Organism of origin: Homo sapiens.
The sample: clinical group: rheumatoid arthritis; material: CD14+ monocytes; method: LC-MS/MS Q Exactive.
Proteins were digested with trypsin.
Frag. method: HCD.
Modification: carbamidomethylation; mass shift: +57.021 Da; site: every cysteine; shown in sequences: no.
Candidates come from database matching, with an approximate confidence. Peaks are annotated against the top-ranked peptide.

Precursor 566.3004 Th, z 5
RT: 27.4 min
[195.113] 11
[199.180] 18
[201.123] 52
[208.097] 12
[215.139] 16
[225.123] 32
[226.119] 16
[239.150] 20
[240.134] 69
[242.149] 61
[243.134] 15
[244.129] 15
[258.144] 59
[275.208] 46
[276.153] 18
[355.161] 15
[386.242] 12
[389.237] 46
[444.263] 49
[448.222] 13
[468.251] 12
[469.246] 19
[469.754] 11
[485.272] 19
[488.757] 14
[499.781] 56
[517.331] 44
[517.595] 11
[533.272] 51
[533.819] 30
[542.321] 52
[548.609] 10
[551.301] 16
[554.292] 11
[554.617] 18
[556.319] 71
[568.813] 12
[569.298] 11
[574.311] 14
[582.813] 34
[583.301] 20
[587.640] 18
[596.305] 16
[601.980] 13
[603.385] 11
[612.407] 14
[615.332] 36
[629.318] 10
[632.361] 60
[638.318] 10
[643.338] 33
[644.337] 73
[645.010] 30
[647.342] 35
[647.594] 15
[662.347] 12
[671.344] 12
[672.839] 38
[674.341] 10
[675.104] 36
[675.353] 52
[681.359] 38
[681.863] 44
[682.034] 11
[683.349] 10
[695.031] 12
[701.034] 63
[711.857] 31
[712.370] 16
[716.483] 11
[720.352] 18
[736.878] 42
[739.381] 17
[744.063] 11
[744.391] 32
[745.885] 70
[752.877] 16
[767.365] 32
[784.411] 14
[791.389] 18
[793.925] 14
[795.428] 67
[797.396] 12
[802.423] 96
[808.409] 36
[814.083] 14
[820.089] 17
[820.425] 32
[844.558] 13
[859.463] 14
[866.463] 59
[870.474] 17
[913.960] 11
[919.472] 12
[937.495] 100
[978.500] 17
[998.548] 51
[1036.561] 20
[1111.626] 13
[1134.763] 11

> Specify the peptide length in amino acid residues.
Residue count: 24.

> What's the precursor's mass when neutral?
M = (m/z − 1.00728) × 5 = 2826.466 Da.

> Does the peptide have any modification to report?
The answer is no.

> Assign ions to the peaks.
y2 +EK (276.153) | y3 +L (389.237) | y4 +K (517.331) | y5 +D (632.361) | y6 +Y (795.428) | y7 +A (866.463) | y8 +A (937.495) | y8++ (469.246) | y9 +V (1036.561) | y15+++ (615.332) | y16+++ +S (644.337) | y17+++ +L (682.034) | y18+++ +G (701.034) | y19+++ +E (744.063) | y21+++ +DL (820.089) | b2 +LQ (242.149) | b4 +KD (485.272) | b7 +LEG (784.411) | y2-H2O (258.144) | y8-H2O (919.472) | y10-NH3++ (574.311) | y15-NH3++ (913.960) | b2-NH3 (225.123) | b4-NH3 (468.251) | y21+++ isotope (820.425)

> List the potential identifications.
1. LQKDLEGLSQRHEEKVAAYDKLEK: 0.90

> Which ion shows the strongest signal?
You are looking at y8 at m/z 937.495, which corresponds to the last 8 residues (AAYDKLEK), charge 1+.